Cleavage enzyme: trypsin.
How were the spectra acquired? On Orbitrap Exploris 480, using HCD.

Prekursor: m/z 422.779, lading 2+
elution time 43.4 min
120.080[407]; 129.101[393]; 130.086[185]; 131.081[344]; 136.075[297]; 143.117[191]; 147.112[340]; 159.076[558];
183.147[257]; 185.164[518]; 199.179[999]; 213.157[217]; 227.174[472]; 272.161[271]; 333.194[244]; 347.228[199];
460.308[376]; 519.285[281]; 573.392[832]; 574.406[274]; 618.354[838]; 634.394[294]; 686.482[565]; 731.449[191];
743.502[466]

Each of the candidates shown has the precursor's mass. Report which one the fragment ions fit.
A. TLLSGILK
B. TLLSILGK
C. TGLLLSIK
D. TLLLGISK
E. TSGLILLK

Which one? C, TGLLLSIK.

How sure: near certain, 99%
Fragment matches:
y1	147.112
y3	347.228
y4	460.308
y5	573.392
y6	686.482
y7	743.502
b2	159.076
b3	272.161
y1-H2O	129.101
y1-NH3	130.086
a2	131.081
internal-LL-CO	199.179
internal-LL	227.174